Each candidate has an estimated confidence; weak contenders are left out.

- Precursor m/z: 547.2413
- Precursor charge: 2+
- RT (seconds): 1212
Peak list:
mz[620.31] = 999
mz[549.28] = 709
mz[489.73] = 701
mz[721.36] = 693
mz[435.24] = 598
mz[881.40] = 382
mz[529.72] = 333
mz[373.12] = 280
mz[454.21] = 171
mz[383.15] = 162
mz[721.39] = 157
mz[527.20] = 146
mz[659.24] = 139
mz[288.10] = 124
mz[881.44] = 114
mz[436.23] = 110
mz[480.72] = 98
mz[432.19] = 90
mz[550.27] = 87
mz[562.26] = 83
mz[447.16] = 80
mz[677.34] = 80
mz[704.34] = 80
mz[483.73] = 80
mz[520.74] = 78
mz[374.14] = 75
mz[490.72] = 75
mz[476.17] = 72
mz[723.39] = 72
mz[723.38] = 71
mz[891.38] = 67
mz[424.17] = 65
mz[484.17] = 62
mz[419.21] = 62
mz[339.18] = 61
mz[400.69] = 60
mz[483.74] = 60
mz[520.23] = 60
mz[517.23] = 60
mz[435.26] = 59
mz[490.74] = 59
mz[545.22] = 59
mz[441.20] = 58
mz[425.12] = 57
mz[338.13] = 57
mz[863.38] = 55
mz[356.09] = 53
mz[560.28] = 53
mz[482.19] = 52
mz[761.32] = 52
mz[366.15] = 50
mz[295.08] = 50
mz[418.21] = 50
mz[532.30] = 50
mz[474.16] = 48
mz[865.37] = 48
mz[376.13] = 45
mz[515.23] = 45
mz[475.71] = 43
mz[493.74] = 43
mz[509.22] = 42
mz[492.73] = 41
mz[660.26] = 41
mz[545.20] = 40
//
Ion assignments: 373.12 b3, 418.21 y3-17, 432.19 y7-18^2, 435.24 y3, 441.20 y7^2, 474.16 b4, 480.72 y8-18^2, 489.73 y8^2, 527.20 b5-18, 545.20 b5, 549.28 y4, 620.31 y5, 659.24 b6, 704.34 y6-17, 721.36 y6, 863.38 y7-18, 881.40 y7
Match: DPC[+57.0215]TANPYR
Match confidence: 99%
Calculated mass: 1092.4658 Da
Backbone bonds with an ion: 6 of 8
Measured neutral mass: 1092.468 Da

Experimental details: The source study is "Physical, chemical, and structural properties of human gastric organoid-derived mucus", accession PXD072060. Species listed for the study: Homo sapiens and Sus scrofa domesticus. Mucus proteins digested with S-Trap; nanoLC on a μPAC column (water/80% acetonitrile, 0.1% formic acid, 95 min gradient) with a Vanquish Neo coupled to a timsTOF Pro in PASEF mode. Digested with trypsin. What were the spectra measured on? Bruker Daltonics timsTOF series.